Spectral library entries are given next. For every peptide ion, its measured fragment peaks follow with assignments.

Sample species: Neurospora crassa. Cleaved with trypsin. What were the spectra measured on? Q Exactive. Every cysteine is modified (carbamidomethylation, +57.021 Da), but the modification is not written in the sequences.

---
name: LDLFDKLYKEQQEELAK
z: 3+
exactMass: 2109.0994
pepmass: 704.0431
ions:
  101.072: 135  # Imm-Q
  102.056: 106  # Imm-E
  110.072: 280
  120.081: 999  # Imm-F
  129.103: 978  # y1-H2O
  130.066: 83
  130.087: 278  # y1-NH3
  136.076: 446  # Imm-Y
  141.103: 104
  147.113: 411  # y1
  155.082: 105
  157.134: 118
  158.092: 87
  159.092: 244
  169.098: 124
  171.149: 158
  173.129: 177
  175.119: 758
  176.107: 140
  183.113: 168
  183.149: 115
  184.074: 212
  185.129: 106
  185.165: 292
  187.107: 246
  191.119: 89
  197.129: 87
  199.181: 261
  200.141: 106  # y2-H2O
  201.124: 733  # a2
  213.160: 303
  215.140: 131
  218.151: 221  # y2
  221.129: 264
  226.120: 135
  227.176: 129
  229.119: 435  # b2
  233.166: 117
  244.131: 127
  244.166: 178
  249.125: 143
  249.160: 93
  272.177: 139
  279.135: 454
  314.208: 590  # a3
  331.234: 100  # y3
  342.204: 115  # b3
  387.162: 171
  525.342: 86
  579.299: 127
  686.325: 127
  768.410: 90
  845.456: 90
  916.487: 95
  931.541: 111
  974.486: 134  # y8
  1003.506: 92
  1032.591: 107
  1059.526: 104
  1060.539: 192
  1102.581: 82  # y9
  1157.580: 104
  1179.658: 145
  1265.643: 88  # y10
Chance of being right: 0.99

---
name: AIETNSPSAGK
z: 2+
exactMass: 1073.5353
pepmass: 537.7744
ions:
  102.056: 43  # Imm-E
  110.072: 19
  119.050: 20
  129.103: 327  # y1-H2O
  130.087: 19  # y1-NH3
  136.076: 446
  140.071: 18
  143.082: 13
  147.113: 43  # y1
  155.081: 19
  157.134: 999  # a2
  167.082: 23  # int SP-H2O
  175.119: 43
  185.093: 68  # int SP
  185.129: 255  # b2
  204.135: 102  # y2
  207.113: 172
  213.088: 51
  215.140: 20
  216.099: 25  # int TN
  216.134: 43
  235.108: 72
  238.119: 43
  254.114: 24
  273.120: 14
  275.171: 120  # y3
  309.119: 18
  313.150: 19  # int PSAG
  314.173: 15  # b3
  323.055: 16
  327.131: 46
  331.163: 24
  360.199: 25
  362.204: 71  # y4
  372.192: 15  # y8-H2O 2+
  396.151: 51
  414.161: 22
  441.247: 49  # y5-H2O
  444.249: 16
  459.196: 16
  459.258: 463  # y5
  510.352: 20
  528.275: 18  # y6-H2O
  546.291: 177  # y6
  598.248: 13
  643.308: 18  # y7-NH3
  646.332: 21
  651.277: 15
  660.327: 66  # y7
  669.286: 13
  708.377: 13
  742.382: 99
  743.388: 178
  744.390: 184
  761.381: 196  # y8
  762.371: 44
  854.398: 17  # b9-NH3
  855.389: 22
  871.477: 13
  872.404: 87
  890.423: 162  # y9
  959.507: 23
  1030.542: 17
  1031.548: 25
Chance of being right: 0.99

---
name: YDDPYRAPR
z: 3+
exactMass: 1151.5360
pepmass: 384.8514
ions:
  101.072: 23
  104.054: 23
  110.072: 480
  112.088: 151  # Imm-R-NH3
  113.072: 49
  115.087: 201
  116.071: 70
  119.050: 128
  120.081: 77
  129.103: 519
  130.087: 80
  136.076: 999  # Imm-Y
  141.067: 22
  147.044: 50
  147.113: 67
  157.109: 57  # y1-H2O
  157.133: 23
  158.093: 130  # y1-NH3
  166.062: 22
  167.081: 24
  169.134: 52
  175.120: 780  # y1
  183.150: 171
  185.057: 50
  185.105: 21
  197.129: 142
  211.145: 93
  223.156: 134
  233.092: 28
  233.130: 63
  251.151: 112
  253.166: 562
  269.125: 25
  270.193: 265
  272.173: 78  # y2
  286.173: 25
  288.203: 47
  329.195: 107
  334.699: 83
  339.711: 24
  343.210: 62  # y3
  367.247: 25
  371.704: 144  # y6-NH3 2+
  377.179: 28
  380.218: 988  # y6 2+
  387.199: 89
  429.217: 22  # y7-NH3 2+
  437.731: 54  # y7 2+
  472.761: 88
  476.262: 158
  484.323: 110
  495.244: 65  # y8 2+
  498.306: 86
  518.295: 112
  527.363: 59
  570.336: 131
  571.341: 208
  593.303: 26
  602.345: 24
  603.323: 56
  631.382: 101
  637.375: 41
  639.274: 25
  645.348: 143  # y5-NH3
Chance of being right: 0.99